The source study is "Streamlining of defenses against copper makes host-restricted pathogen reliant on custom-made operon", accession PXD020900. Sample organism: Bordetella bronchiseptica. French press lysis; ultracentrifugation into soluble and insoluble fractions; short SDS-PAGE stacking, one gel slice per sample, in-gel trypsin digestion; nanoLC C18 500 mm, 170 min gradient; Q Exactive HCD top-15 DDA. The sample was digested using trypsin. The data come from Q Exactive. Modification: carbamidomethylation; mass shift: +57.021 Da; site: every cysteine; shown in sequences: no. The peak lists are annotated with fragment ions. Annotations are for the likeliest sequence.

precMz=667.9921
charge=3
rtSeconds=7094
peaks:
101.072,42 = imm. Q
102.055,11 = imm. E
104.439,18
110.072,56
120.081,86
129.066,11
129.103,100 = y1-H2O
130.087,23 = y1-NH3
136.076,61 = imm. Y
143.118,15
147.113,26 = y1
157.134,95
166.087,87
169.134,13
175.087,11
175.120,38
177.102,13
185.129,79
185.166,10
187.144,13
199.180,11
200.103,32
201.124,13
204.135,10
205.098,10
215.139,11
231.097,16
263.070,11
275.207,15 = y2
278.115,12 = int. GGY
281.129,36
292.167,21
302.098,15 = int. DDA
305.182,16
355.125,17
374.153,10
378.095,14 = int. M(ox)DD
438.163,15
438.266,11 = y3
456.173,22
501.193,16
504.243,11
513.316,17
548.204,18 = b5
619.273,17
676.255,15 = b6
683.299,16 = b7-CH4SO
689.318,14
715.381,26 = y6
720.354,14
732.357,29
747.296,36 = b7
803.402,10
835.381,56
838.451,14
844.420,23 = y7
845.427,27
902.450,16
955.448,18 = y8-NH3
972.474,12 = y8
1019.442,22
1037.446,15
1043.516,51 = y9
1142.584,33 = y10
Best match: VM(ox)DDAQAIVAQEGGYYKK
Probability correct: 99%
PTMs: oxidation on M2; Chemical formula: C87H136N22O30S; Calculated monoisotopic mass: 2000.9513 Da; Error: +1.6 ppm; Bonds covered: 11 of 17; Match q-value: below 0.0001; Protein's organism: Bordetella bronchiseptica; Neutral mass: 2000.954 Da; Order not fixed by the main ion series: V1-A5, G13-Y15